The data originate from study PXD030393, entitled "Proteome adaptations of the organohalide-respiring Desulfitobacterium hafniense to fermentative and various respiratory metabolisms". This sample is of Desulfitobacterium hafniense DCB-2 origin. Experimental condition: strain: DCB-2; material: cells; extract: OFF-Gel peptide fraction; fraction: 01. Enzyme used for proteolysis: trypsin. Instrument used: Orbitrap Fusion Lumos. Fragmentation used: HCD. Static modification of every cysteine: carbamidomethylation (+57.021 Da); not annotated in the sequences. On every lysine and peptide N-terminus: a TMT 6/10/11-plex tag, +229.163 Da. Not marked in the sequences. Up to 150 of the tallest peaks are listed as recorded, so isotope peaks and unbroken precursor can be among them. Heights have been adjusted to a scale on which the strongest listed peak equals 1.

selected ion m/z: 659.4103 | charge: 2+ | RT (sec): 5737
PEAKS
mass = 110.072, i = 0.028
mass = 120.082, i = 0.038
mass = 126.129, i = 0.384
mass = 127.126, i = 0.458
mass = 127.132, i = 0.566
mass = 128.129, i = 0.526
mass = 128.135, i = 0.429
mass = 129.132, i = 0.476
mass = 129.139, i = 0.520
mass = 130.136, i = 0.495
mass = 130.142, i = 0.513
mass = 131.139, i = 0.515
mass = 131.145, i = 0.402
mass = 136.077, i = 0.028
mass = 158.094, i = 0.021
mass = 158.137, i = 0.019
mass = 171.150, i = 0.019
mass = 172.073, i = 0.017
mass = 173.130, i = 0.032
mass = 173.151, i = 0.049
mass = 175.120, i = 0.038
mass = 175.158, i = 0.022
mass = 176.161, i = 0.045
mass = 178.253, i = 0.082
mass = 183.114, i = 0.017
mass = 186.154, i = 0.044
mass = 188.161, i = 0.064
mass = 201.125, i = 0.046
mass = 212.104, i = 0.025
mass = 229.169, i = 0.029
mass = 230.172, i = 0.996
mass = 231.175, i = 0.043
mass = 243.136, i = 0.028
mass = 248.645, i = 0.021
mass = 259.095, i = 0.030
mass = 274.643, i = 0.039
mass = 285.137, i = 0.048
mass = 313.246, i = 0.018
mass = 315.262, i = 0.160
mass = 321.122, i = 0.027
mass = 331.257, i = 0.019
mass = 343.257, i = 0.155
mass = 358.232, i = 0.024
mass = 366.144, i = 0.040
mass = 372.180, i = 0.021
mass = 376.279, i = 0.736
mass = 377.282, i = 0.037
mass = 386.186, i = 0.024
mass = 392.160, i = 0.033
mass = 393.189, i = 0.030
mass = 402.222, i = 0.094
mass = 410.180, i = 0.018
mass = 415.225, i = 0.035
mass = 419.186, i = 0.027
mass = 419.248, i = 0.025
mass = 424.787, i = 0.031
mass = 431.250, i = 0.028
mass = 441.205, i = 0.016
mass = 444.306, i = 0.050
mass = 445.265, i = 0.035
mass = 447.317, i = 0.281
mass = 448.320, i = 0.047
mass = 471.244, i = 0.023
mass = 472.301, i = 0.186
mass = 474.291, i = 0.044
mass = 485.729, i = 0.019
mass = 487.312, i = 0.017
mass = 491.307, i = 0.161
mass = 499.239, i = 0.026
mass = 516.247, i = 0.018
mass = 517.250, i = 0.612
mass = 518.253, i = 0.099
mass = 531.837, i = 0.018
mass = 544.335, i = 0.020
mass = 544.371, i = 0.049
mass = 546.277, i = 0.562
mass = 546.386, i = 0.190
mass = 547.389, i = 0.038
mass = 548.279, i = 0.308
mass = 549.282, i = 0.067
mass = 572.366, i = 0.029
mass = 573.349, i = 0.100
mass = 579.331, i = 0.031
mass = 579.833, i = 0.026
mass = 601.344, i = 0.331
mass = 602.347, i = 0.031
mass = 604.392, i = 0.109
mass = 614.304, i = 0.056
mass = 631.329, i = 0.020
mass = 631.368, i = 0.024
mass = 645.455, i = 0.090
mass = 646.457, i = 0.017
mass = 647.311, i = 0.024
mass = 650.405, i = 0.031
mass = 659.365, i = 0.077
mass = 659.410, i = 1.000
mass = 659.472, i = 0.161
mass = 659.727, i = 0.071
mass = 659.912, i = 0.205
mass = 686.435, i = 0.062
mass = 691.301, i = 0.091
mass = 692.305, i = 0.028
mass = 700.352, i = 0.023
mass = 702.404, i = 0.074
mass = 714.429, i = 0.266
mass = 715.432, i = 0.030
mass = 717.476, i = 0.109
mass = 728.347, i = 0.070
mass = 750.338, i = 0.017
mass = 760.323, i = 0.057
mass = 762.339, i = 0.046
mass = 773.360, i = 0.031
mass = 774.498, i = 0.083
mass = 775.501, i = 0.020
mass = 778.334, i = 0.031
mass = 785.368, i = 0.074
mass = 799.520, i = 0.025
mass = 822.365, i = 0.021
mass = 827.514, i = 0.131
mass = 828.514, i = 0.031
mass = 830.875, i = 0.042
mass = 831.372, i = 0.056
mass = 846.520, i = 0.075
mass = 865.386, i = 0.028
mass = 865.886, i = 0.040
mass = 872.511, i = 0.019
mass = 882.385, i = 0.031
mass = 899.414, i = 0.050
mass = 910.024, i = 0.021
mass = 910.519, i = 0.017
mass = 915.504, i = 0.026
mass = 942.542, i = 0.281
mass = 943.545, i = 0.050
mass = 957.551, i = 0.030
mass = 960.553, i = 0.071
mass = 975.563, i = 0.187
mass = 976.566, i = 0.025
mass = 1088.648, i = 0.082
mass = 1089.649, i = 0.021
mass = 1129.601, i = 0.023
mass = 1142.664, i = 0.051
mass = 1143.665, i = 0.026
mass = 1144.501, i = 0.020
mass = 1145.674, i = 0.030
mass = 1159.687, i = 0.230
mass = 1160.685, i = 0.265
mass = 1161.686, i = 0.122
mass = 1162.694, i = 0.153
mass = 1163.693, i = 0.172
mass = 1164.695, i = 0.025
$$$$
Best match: LEELIDK
Confidence: 0.60
Also possible: LEEILDK (0.35)
The I/L forms fit the peaks equally well.
Peaks accounted for (first sequence): 376.279 y1; 491.307 y2; 604.392 y3; 717.476 y4; 846.520 y5; 975.563 y6; 343.257 b1; 472.301 b2; 601.344 b3; 714.429 b4; 827.514 b5; 942.542 b6; 957.551 y6-H2O; 315.262 a1; 444.306 a2; 573.349 a3; 686.435 a4; 799.520 a5; 650.405 p-H2O++; 659.410 p++; 372.180 int. EEL; 230.172 intact tag; 126.129 reporter ion; 127.126 reporter ion; 127.132 reporter ion; 128.129 reporter ion; 128.135 reporter ion; 129.132 reporter ion; 129.139 reporter ion; 130.136 reporter ion; 130.142 reporter ion; 131.139 reporter ion; 131.145 reporter ion; 231.175 intact tag isotope; 377.282 y1 isotope; 602.347 b3 isotope; 659.912 p++ isotope; 715.432 b4 isotope; 828.514 b5 isotope; 943.545 b6 isotope; 976.566 y6 isotope